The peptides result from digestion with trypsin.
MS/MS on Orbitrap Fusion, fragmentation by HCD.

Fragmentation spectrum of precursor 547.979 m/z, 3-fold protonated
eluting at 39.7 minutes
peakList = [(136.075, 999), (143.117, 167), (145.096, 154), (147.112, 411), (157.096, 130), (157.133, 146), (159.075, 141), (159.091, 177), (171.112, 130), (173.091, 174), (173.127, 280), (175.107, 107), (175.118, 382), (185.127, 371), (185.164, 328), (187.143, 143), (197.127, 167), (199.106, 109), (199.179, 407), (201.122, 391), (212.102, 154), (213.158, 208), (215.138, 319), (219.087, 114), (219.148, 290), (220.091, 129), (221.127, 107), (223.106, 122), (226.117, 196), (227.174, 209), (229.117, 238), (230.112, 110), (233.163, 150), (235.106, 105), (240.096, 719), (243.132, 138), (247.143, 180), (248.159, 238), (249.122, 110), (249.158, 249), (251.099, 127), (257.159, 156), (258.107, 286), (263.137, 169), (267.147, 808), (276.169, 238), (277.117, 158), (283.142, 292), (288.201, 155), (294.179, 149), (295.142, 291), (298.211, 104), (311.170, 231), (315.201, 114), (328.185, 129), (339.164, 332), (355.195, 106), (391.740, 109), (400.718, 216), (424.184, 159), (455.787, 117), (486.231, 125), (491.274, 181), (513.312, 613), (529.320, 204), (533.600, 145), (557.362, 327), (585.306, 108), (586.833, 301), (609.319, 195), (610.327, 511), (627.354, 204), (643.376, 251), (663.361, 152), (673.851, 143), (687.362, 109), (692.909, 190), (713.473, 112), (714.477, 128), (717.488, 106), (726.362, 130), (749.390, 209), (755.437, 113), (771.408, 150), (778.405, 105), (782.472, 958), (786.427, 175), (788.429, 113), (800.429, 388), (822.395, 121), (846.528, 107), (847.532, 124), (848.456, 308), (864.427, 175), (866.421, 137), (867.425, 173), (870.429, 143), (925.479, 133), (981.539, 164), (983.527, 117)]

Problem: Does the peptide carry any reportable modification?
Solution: No.

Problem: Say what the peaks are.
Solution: 147.11 is y1 +K, 248.16 is y2 +T, 557.36 is y5 +PVI, 782.47 is y7 +PQ, 391.74 is y7++, 455.79 is y8++ +K, 529.32 is y9++ +F, 586.83 is y10++ +D, 643.38 is y11++ +I, 692.91 is y12++ +V, 258.11 is b2 +EQ, 240.10 is b2-H2O, 339.16 is b3-H2O, 230.11 is a2, 328.19 is int(VID)

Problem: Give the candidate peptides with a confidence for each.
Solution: EQVIDFKPQPVITK
Assignment confidence: 99%
Could also be: none in contention

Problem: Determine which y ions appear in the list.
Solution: y1, y2, y5, y7, y8, y9, y10, y11 and y12.

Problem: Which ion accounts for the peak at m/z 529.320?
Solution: Ion: y9++. m/z: 529.320. Corresponds to the last 9 residues (FKPQPVITK), charge 2+.

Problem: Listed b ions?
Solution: b2.

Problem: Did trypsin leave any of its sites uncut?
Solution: The peptide contains none.